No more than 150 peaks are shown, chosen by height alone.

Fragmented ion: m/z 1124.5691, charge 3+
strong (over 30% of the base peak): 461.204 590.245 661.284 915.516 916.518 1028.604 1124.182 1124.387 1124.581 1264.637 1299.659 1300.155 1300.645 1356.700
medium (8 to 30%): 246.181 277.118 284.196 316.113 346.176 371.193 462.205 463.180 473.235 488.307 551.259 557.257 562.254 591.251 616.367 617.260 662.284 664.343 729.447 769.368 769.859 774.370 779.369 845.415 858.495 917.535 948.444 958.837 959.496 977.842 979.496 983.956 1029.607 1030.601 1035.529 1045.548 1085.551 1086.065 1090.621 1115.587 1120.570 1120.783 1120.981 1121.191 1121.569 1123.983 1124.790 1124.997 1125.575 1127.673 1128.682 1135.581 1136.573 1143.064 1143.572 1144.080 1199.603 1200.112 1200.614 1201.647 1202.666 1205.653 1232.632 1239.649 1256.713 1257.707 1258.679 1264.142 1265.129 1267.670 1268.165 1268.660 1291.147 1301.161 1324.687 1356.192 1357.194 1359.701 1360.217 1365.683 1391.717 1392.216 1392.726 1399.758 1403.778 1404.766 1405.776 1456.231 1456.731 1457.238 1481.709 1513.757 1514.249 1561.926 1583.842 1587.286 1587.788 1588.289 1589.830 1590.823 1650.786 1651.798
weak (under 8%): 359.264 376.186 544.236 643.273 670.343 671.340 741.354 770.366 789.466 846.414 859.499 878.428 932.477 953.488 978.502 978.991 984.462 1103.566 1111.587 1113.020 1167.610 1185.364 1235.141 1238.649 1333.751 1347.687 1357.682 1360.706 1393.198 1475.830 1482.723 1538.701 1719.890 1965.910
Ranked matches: {"[Delta:H(2)C(2)]-TAFDEAIAELDTLNEESYKDSTLIM[Oxidation]QLLR": "very likely, 90%"}
Monoisotopic mass: 3370.6490 Da | Explained intensity: 41% | Bond coverage: 16 of 28 | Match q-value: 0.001 | Neutral mass: 3370.685 Da | Order not shown by the fragments: T1-A2, T12-L13, N14-E16, S17-Y18, S21-L23, I24-R29
Ion assignments: y6 (789.466), y9 +STL (1090.621), y10 +D (1205.653), y11 +K (1333.751), y13 +SY (1583.842), y16²⁺ +NEE (978.502), y18²⁺ +TL (1085.551), y19²⁺ +D (1143.064), y20²⁺ +L (1199.603), y21²⁺ +E (1264.142), y22²⁺ +A (1299.659), y23²⁺ +I (1356.192), y24²⁺ +A (1391.717), y25²⁺ +E (1456.231), y26²⁺ +D (1513.757), y27²⁺ +F (1587.286), b3 +[Delta:H(2)C(2)]-TAF (346.176), b4 +D (461.204), b5 +E (590.245), b6 +A (661.284), b7 +I (774.370), b8 +A (845.415), y20-CH4SO²⁺ (1167.610), y22-NH3²⁺ (1291.147), y23-NH3²⁺ (1347.687), b6-H2O (643.273), a5 (562.254), int DEA (316.113), int AFDE (463.180), b4 13C (462.205), b5 13C (591.251), b6 13C (662.284), b8 13C (846.414), y19²⁺ 13C (1143.572), y19²⁺ 13C2 (1144.080), y20²⁺ 13C (1200.112), y20²⁺ 13C2 (1200.614), y21²⁺ 13C (1264.637), y21²⁺ 13C2 (1265.129), y22²⁺ 13C (1300.155), y23²⁺ 13C (1356.700), y23²⁺ 13C2 (1357.194), y24²⁺ 13C (1392.216), y24²⁺ 13C2 (1392.726), y25²⁺ 13C (1456.731), y25²⁺ 13C2 (1457.238), y26²⁺ 13C (1514.249), y27²⁺ 13C (1587.788), y27²⁺ 13C2 (1588.289)

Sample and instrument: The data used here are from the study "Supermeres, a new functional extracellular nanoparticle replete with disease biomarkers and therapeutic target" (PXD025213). Biological source: Homo sapiens. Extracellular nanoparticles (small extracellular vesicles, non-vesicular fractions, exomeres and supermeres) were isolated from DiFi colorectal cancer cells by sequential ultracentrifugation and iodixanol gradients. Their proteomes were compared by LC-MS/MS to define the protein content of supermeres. The peptides come from proteins digested with trypsin. Fragment spectra were generated by HCD and measured on Q Exactive Plus.